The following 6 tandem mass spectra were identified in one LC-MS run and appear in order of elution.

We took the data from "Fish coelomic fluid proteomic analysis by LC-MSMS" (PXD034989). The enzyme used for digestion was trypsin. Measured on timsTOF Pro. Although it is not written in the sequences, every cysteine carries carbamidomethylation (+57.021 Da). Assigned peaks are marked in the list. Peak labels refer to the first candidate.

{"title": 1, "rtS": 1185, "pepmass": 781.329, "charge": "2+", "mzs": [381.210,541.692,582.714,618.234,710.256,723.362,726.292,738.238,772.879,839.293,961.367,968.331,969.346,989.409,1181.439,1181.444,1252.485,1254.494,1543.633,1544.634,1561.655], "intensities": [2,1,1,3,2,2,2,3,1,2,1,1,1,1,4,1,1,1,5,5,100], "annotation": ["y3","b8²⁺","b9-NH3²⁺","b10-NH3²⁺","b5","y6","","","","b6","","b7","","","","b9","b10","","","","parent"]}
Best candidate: RCDYDEENVAYK
Estimated confidence: fairly high
Modified residues: only the fixed ones
Monoisotopic mass: 1560.6515 Da
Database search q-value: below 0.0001
Protein match: Zonadhesin-like (LOC116037329, A0A8D0ARM6)

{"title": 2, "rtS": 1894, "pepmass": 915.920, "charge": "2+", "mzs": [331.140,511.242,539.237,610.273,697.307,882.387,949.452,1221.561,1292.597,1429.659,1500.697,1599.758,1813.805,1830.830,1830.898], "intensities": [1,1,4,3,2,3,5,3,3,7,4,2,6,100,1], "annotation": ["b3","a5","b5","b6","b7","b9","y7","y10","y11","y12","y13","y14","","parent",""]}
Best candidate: CAVAHASGQPQECIFR
Estimated confidence: fairly high
Modified residues: only the fixed ones
Monoisotopic mass: 1829.8301 Da
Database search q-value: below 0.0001

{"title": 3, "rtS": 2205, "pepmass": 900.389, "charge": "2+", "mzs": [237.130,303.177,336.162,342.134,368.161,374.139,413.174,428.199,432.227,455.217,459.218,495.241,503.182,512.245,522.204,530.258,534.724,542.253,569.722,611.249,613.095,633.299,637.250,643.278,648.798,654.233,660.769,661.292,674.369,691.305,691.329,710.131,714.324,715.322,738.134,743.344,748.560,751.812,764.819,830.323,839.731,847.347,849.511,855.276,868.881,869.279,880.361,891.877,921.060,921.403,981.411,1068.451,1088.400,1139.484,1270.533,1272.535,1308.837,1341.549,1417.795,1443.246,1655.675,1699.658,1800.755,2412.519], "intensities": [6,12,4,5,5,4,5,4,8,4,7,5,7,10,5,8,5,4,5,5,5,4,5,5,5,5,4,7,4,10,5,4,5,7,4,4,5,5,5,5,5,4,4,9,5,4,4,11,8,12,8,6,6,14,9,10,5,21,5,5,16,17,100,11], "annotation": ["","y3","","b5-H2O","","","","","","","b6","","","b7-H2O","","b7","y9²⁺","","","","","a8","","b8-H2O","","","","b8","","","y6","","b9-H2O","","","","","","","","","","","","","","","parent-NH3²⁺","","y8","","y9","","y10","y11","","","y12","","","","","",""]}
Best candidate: SGAGSVAMAM[Oxidation]TECEVGAR
Estimated confidence: fairly high
Modified residues: oxidation on M10
Monoisotopic mass: 1798.7648 Da
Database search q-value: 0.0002
Protein match: Complement component C7 (c7b, A0A8D0AH51)

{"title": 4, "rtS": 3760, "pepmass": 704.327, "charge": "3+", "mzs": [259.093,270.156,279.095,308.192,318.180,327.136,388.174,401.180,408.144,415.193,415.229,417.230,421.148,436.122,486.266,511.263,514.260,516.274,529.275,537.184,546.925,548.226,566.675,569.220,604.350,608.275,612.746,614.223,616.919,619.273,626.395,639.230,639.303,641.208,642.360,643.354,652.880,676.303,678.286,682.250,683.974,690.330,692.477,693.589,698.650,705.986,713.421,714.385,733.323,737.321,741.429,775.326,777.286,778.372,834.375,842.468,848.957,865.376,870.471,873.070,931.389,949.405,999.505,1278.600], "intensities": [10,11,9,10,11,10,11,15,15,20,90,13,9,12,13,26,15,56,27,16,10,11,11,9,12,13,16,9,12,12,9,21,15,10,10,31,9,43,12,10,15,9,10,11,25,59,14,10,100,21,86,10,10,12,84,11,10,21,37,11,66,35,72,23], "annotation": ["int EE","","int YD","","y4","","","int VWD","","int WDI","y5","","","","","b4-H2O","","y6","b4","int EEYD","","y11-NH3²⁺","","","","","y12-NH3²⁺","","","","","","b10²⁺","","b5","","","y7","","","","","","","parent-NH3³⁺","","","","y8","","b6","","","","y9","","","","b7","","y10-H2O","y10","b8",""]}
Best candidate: KVWDIVEEYDTGCTPGGGK
Estimated confidence: high
Modified residues: only the fixed ones
Monoisotopic mass: 2109.9677 Da
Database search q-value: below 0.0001

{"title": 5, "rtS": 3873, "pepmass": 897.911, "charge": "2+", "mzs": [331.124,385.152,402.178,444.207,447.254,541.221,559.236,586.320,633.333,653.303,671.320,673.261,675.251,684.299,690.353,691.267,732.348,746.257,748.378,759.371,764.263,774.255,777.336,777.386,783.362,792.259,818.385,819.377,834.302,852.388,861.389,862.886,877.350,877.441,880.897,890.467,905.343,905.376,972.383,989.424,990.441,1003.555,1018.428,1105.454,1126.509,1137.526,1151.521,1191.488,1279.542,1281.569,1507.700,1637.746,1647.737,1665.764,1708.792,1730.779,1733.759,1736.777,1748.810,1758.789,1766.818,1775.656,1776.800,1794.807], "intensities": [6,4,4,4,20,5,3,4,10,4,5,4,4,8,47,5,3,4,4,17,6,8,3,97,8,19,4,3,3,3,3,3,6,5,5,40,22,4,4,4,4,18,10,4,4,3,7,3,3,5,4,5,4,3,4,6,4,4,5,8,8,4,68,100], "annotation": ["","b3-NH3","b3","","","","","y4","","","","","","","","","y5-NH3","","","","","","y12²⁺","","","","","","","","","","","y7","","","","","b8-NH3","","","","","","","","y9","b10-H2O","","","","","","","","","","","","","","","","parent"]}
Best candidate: QICIECNAGYYLYK
Estimated confidence: fairly high
Modified residues: only the fixed ones
Monoisotopic mass: 1793.8117 Da
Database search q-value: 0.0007

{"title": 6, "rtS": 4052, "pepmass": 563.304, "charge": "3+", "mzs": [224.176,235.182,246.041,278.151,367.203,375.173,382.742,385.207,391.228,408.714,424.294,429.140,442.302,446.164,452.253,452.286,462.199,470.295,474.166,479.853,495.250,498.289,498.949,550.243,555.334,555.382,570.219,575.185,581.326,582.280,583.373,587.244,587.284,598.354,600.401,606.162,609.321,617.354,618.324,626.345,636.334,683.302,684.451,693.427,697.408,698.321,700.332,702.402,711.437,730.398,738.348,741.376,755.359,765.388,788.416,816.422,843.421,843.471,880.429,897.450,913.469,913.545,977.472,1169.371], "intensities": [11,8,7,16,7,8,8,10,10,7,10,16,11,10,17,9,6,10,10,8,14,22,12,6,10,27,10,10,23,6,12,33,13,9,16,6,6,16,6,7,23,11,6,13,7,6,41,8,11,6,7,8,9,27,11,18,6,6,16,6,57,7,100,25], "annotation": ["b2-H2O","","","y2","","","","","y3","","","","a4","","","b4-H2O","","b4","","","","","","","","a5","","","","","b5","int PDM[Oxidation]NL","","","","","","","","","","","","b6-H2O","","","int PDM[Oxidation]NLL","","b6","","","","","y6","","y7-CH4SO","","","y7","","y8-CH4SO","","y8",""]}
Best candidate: IKLDIQPDM[Oxidation]NLLMK
Estimated confidence: fairly high
Modified residues: oxidation on M9
Monoisotopic mass: 1686.9049 Da
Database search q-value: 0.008
Protein match: Serpin peptidase inhibitor, clade G (C1 inhibitor), member 1 (serping1, A0A8C9Z060)